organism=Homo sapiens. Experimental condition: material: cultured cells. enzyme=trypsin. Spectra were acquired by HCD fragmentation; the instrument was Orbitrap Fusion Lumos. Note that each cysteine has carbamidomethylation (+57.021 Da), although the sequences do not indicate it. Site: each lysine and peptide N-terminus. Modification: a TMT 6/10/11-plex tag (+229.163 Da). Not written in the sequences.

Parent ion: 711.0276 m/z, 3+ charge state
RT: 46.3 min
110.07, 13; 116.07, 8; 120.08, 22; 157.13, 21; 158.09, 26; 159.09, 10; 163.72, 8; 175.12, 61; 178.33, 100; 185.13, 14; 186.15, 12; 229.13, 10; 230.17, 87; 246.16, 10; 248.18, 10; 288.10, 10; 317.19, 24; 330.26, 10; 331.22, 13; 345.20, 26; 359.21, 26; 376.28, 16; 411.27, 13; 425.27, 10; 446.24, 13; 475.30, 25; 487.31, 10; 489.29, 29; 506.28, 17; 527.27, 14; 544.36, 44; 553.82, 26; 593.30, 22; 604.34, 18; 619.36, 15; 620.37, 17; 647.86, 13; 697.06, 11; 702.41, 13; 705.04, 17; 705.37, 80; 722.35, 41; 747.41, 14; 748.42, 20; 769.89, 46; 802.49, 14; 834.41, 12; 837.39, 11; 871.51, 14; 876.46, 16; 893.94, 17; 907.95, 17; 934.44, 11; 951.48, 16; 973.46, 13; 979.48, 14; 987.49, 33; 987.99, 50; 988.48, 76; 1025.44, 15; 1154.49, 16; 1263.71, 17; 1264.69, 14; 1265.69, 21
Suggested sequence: DKFQETSDEFEAAR
Assignment confidence: high
Mods: only the fixed ones
Calculated monoisotopic mass: 2130.0635 Da
Precursor mass error: -1.2 ppm
Explained intensity: 44%
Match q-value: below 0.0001
From protein: Structural maintenance of chromosomes protein 1A (SMC1A, Q14683)
Species: Homo sapiens
Order not fixed by the main ion series: K2-F3
Peak annotations:
120.08,Imm-F
158.09,y1-NH3
175.12,y1
229.13,y2-NH3
230.17,whole tag
246.16,y2
317.19,y3
345.20,b1
425.27,b3++
446.24,y4
489.29,b4++
553.82,b5++
593.30,y5
604.34,b6++
647.86,b7++
705.37,b8++
722.35,y6
769.89,b9++
834.41,b10-H2O++
893.94,y13++
907.95,b11++
1025.44,y9
1154.49,y10